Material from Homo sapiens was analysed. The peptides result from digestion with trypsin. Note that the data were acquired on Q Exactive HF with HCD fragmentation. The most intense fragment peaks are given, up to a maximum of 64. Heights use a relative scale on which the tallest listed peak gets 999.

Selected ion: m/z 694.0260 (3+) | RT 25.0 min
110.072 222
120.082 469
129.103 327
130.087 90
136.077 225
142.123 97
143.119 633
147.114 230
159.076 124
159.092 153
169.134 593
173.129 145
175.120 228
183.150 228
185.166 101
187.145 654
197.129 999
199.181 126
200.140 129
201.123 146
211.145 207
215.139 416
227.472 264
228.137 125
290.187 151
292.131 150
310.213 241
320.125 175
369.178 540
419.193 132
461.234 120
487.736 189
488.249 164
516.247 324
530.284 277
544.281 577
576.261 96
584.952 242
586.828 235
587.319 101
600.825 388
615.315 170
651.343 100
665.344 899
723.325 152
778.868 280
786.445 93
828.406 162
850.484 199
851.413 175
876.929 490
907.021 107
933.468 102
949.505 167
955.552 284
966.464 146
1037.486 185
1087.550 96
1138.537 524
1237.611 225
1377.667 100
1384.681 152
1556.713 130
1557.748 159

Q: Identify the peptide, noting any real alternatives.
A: ITLPVD[Carbamidomethyl]FVTADKFDENAK
Probability correct: 90%

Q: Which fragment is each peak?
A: 120.082 = imm. F; 129.103 = y1-H2O; 130.087 = y1-NH3; 147.114 = y1; 187.145 = a2; 197.129 = b2-H2O; 200.140 = y2-H2O; 201.123 = y2-NH3; 215.139 = b2; 310.213 = b3-H2O; 369.178 = int(PVD[Carbamidomethyl]); 419.193 = int(VD[Carbamidomethyl]F); 461.234 = y4; 516.247 = int(PVD[Carbamidomethyl]F); 576.261 = y5; 584.952 = y15+++; 615.315 = int(PVD[Carbamidomethyl]FV); 723.325 = y6; 778.868 = y13++; 828.406 = y14++; 851.413 = y7; 876.929 = y15++; 933.468 = y16++; 966.464 = y8; 1037.486 = y9; 1138.537 = y10; 1237.611 = y11; 1384.681 = y12; 1556.713 = y13